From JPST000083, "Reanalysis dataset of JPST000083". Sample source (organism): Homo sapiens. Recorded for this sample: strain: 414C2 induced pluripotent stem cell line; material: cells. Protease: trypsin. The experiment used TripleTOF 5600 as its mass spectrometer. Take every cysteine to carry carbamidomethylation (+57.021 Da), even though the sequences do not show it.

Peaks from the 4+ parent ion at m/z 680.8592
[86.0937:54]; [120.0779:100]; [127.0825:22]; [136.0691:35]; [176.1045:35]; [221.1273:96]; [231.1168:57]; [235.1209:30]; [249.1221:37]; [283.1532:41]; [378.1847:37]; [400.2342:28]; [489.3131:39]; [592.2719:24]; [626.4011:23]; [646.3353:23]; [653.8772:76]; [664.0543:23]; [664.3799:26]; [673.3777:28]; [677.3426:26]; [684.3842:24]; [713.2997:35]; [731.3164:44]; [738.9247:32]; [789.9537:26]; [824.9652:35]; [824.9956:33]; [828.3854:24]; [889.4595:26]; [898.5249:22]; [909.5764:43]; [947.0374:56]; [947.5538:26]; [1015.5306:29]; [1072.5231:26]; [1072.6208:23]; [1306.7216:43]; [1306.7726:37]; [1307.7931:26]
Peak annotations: 489.3131: y5, 1072.6208: y10, 1306.7216: y12 +PH, 653.8772: y12^2, 738.9247: y14^2 +GL, 824.9652: y16^2 +AT, 947.0374: y18^2 +PF, 249.1221: b2 +FT, 731.3164: b6, 1015.5306: y20-NH3^2, 231.1168: b2-H2O, 378.1847: b3-H2O, 713.2997: b6-H2O, 221.1273: a2, 235.1209: internal PH, 86.0937: Imm-L/I, 120.0779: Imm-F
Possible sequences:
1) FTFYDGPPFATGLPHYGHILAGTIK [high]
Formula: C132H186N30O33
Calculated mass: 2719.3799 Da
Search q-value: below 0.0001
Protein match: Isoleucine--tRNA ligase, cytoplasmic (IARS1, P41252)
Protein positions: 41-65
Protein's organism: Homo sapiens
Measured neutral mass: 2719.408 Da